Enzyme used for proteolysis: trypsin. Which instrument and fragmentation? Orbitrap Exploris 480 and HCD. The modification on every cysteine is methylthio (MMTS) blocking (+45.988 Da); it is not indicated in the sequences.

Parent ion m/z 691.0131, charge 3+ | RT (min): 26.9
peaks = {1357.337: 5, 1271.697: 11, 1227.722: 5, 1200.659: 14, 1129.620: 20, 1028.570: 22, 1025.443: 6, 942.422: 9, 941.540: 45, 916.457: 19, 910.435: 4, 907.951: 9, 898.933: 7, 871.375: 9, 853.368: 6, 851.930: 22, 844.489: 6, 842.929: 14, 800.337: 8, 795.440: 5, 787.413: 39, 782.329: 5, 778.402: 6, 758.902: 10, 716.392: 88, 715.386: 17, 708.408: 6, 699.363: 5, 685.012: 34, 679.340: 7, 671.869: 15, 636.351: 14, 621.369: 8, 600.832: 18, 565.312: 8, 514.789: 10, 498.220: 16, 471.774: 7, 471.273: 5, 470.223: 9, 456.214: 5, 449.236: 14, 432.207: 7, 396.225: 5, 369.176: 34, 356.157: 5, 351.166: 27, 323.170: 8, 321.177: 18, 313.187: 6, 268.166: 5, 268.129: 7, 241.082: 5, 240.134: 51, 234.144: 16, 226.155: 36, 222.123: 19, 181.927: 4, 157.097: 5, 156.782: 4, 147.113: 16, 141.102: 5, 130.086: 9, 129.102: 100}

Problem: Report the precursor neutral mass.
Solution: Take the m/z, subtract 1.00728, multiply what remains by 3, and you get 2070.017 Da.

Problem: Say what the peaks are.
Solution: 147.11 -> y1 +K, 234.14 -> y2 +S, 321.18 -> y3 +S, 449.24 -> y4 +Q, 716.39 -> y7 +PAV, 844.49 -> y8 +K, 941.54 -> y9 +P, 471.27 -> y9(2+), 1028.57 -> y10 +S, 514.79 -> y10(2+), 1129.62 -> y11 +T, 565.31 -> y11(2+), 1200.66 -> y12 +A, 600.83 -> y12(2+), 1271.70 -> y13 +A, 636.35 -> y13(2+), 671.87 -> y14(2+) +A, 715.39 -> y15(2+) +S, 758.90 -> y16(2+) +S, 787.41 -> y17(2+) +G, 851.93 -> y18(2+) +E, 916.46 -> y19(2+) +E, 240.13 -> b2 +[Gln->pyro-Glu]-QK, 369.18 -> b3 +E, 498.22 -> b4 +E, 800.34 -> b8, 871.38 -> b9 +A, 942.42 -> b10 +A, 129.10 -> y1-H2O, 130.09 -> y1-NH3, 432.21 -> y4-NH3, 699.36 -> y7-NH3, 778.40 -> y17-H2O(2+), 842.93 -> y18-H2O(2+), 222.12 -> b2-H2O, 351.17 -> b3-H2O, 782.33 -> b8-H2O, 853.37 -> b9-H2O, 1025.44 -> b11-H2O, 470.22 -> a4, 685.01 -> prec-H2O(3+), 226.16 -> int(PK), 268.17 -> int(PAV), 313.19 -> int(SPK), 396.23 -> int(PAVQ), 621.37 -> int(PKPAVQ)

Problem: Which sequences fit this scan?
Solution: [Gln->pyro-Glu]-QKEEGSSAAATSPKPAVQSSK (99%)

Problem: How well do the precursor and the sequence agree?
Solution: By calculation the m/z is 691.0149, which means an error of -2.6 ppm.

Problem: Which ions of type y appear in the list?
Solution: y1, y2, y3, y4, y7, y8, y9, y10, y11, y12, y13, y14, y15, y16, y17, y18 and y19.

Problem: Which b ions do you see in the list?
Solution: b2, b3, b4, b8, b9 and b10.